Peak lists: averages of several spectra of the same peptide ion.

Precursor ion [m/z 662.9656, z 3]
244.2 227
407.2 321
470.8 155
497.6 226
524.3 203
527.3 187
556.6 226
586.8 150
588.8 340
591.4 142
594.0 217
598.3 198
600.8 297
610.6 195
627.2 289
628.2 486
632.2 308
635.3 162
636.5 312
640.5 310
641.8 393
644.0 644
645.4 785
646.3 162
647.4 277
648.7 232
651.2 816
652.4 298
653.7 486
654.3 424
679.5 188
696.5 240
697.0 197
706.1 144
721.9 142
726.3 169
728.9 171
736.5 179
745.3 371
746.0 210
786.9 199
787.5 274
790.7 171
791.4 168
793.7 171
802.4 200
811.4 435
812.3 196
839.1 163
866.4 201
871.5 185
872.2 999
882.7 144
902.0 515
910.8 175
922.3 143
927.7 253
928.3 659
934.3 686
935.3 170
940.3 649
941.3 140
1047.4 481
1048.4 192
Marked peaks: 244.2 y2, 407.2 y3, 811.4 y6, 940.3 y7, 470.8 y7²⁺, 527.3 y8²⁺, 600.8 y9²⁺, 745.3 y11²⁺, 866.4 y13²⁺, 902.0 y14²⁺, 787.5 b7, 934.3 b8, 1047.4 b9, 524.3 b9²⁺, 588.8 b10²⁺, 726.3 b12²⁺, 790.7 b13²⁺, 872.2 b14²⁺, 922.3 y7-H2O, 812.3 y6 iso1, 935.3 b8 iso1, 941.3 y7 iso1, 1048.4 b9 iso1
Peptide call: ALAELC(cam)EFIEDC(cam)EYPK - 0.99
Modified residues: carbamidomethylation on C6 and carbamidomethylation on C12
Elemental formula: C87H131N19O30S2
Calculated monoisotopic mass: 1985.8751 Da
Matched intensity: 39%
From protein: Probable coatomer subunit gamma (sec21, P87140)
Protein positions: 455-470

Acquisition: This one is from Schizosaccharomyces pombe. The fragments were produced by CID. Expect fragment mass errors of up to 0.5 m/z.